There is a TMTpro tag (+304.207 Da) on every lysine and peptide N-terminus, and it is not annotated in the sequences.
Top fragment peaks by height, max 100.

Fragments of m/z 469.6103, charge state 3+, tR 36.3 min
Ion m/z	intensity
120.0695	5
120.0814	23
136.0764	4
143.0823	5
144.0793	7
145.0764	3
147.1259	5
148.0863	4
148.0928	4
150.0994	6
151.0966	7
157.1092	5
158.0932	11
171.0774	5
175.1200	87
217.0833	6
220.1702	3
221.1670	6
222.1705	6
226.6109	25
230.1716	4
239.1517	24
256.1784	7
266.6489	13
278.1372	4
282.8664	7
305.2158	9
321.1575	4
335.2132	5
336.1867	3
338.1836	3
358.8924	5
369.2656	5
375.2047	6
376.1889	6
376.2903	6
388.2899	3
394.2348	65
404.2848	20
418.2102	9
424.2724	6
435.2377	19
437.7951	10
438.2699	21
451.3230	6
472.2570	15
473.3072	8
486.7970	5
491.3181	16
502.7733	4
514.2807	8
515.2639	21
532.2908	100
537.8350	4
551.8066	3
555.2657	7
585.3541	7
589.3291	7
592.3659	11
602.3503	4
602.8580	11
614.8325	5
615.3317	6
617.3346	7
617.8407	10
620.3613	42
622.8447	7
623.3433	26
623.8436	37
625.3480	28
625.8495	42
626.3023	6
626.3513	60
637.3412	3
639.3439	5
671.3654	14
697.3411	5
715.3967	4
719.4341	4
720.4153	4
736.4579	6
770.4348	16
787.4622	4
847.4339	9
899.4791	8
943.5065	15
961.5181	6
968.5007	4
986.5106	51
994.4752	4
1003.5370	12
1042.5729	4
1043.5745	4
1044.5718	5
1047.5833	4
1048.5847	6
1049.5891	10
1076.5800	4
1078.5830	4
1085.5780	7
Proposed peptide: VSEVRPPYR, probability 99%
PTMs: only the fixed ones
Molecular formula: C57[13C]7H104N16[15N]2O17
Share of listed intensity explained: 51%
Bond coverage: 8 of 8
Source protein: Purine-rich element-binding protein gamma (Purg, Q8R4E6)
Taxon: Mus musculus
Measured neutral mass: 1405.809 Da
Ion assignments: imm Y 136.0764, y1-H2O 157.1092, y1-NH3 158.0932, y1 175.1200, int(SE) 217.0833, int(VR) 256.1784, y4^2+ 266.6489, whole tag 305.2158, y2-NH3 321.1575, y5-NH3^2+ 336.1867, y2 338.1836, a1 376.2903, y6^2+ 394.2348, b1 404.2848, y3-NH3 418.2102, y3 435.2377, b5^2+ 438.2699, int(SEVR) 472.2570, b2-H2O 473.3072, b6^2+ 486.7970, b2 491.3181, y4-H2O 514.2807, y4-NH3 515.2639, y4 532.2908, a3 592.3659, b3-H2O 602.3503, b3 620.3613, y5-NH3 671.3654, b4 719.4341, y6-NH3 770.4348, y6 787.4622, y7-NH3 899.4791, y8-NH3 986.5106, y8 1003.5370

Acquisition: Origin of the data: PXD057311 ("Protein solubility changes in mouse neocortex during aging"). Taxonomy: Mus musculus. Conditions of this sample: run type: fraction series; material: neocortex; fraction: basic pH fraction 64. The proteins underwent trypsin digestion. Spectra were acquired by HCD fragmentation; the instrument was Orbitrap Exploris 480.